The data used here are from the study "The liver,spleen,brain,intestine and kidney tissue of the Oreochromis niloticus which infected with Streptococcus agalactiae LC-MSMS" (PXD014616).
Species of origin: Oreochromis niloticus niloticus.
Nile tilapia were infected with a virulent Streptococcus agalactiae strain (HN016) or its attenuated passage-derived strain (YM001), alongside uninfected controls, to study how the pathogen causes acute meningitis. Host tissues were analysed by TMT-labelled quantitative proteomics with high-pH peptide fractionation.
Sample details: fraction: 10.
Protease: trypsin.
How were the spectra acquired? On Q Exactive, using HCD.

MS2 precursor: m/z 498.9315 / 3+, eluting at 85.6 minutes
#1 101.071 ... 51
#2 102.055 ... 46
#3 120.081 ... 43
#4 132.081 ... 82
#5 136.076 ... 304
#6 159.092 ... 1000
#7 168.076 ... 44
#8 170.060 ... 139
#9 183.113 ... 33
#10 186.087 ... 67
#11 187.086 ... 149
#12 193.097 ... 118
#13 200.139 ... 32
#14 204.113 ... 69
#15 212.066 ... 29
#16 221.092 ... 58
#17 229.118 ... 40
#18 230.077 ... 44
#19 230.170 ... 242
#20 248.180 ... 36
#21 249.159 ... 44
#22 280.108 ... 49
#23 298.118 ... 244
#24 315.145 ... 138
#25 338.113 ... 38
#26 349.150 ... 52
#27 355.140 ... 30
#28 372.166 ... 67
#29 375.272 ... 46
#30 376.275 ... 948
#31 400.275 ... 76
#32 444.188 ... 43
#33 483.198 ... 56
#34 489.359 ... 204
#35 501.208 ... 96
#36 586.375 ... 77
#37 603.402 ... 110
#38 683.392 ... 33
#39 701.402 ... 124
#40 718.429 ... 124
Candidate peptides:
1. [Acetyl]-SWQGYIDNLK[TMT6plex] [99%]
Calculated mass: 1493.7717 Da | Precursor error: +0.6 ppm | Explained intensity: 81% | Bonds covered: 6 of 9 | Protein match: Profilin (pfn1, A0A669DI28) | Protein positions: 2-11 | Observed mass: 1493.773 Da | Residues the ladder does not order: S1-Q3, Y5-I6
Peak labels: 101.071 (immonium Q) | 102.055 (a1) | 136.076 (immonium Y) | 159.092 (immonium W) | 186.087 (internal QG) | 193.097 (internal GY-28) | 221.092 (internal GY) | 229.118 (internal ID) | 230.077 (internal DN) | 230.170 (tag ion) | 298.118 (b2-18) | 315.145 (internal WQ) | 349.150 (internal QGY) | 372.166 (internal WQG) | 376.275 (y1) | 444.188 (b3) | 483.198 (b4-18) | 489.359 (y2) | 501.208 (b4) | 586.375 (y3-17) | 603.402 (y3) | 701.402 (y4-17) | 718.429 (y4)